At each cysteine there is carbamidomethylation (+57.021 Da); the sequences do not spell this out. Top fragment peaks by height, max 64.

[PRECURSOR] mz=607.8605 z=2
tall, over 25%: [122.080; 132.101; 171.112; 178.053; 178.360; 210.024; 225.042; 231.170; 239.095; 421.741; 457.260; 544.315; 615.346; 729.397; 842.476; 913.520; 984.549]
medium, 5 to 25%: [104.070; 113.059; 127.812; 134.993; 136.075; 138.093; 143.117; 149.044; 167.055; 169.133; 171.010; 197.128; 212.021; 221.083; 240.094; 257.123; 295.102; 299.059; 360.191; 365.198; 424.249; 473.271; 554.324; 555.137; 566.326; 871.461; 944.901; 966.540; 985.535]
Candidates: {"IGAGAPVYLAAVL": "firm"}
Precursor mass error: -0.5 ppm; Intensity explained: 38%; Bonds covered: 7 of 12; Protein: Histone H2A type 1-A (H2AC1, Q96QV6); Protein's organism: Homo sapiens; Observed mass: 1213.706 Da
Peak labels:
* 132.101 = y1
* 136.075 = Y immonium
* 143.117 = a2
* 171.112 = b2
* 231.170 = y2
* 257.123 = int. GAGA
* 360.191 = int. PVY
* 544.315 = int. PVYLA
* 566.326 = b7
* 615.346 = int. PVYLAA
* 729.397 = b8
* 842.476 = b9
* 913.520 = b10
* 966.540 = b11-H2O
* 984.549 = b11

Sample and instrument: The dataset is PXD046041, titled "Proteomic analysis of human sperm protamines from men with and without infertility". Sample from Homo sapiens. Digestion: trypsin. Measured on Orbitrap Fusion Lumos.